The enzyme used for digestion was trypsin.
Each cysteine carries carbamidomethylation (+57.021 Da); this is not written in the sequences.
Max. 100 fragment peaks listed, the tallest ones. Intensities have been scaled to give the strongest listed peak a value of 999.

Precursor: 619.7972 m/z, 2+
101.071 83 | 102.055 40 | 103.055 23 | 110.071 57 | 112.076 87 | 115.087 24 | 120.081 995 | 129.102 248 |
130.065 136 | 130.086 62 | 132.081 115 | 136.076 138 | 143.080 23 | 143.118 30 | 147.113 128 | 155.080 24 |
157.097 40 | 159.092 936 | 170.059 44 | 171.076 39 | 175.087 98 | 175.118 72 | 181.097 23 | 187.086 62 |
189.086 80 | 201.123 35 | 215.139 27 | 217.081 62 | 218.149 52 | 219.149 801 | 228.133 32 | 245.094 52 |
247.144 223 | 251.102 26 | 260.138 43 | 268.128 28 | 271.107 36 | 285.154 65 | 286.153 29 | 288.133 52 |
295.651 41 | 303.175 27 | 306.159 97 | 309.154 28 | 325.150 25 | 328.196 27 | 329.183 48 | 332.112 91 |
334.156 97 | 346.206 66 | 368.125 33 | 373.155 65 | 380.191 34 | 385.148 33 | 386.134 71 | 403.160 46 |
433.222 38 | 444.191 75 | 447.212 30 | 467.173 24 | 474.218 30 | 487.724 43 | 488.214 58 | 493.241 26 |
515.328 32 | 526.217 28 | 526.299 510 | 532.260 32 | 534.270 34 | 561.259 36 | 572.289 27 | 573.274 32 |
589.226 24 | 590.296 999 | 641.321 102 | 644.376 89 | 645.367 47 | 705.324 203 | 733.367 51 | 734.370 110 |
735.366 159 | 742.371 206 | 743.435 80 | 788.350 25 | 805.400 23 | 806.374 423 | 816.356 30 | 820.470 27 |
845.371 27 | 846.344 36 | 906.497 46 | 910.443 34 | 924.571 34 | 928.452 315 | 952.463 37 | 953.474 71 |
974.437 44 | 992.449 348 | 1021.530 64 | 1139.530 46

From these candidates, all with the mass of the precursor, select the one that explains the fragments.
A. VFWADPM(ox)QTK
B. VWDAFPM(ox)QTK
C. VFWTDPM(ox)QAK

Answer: C, VFWTDPM(ox)QAK.

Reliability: 0.99
Ions assigned: 101.071 imm. Q | 120.081 imm. F | 129.102 y1-H2O | 130.086 y1-NH3 | 147.113 y1 | 159.092 imm. W | 189.086 int. TD-CO | 201.123 y2-NH3 | 217.081 int. TD | 218.149 y2 | 219.149 a2 | 245.094 int. PM(ox) | 247.144 b2 | 260.138 int. WT-CO | 288.133 int. WT | 295.651 y5++ | 306.159 int. FW-CO | 328.196 y3-H2O | 329.183 y3-NH3 | 334.156 int. FW | 346.206 y3 | 373.155 int. PM(ox)Q | 385.148 int. WTD-H2O | 403.160 int. WTD | 433.222 b3 | 444.191 int. PM(ox)QA | 487.724 y8-H2O++ | 488.214 y8-NH3++ | 493.241 y4 | 526.299 y5-CH4SO | 534.270 b4 | 561.259 y9-H2O++ | 573.274 y5-NH3 | 590.296 y5 | 641.321 y6-CH4SO | 705.324 y6 | 742.371 y7-CH4SO | 806.374 y7 | 928.452 y8-CH4SO | 974.437 y8-H2O | 992.449 y8 | 1139.530 y9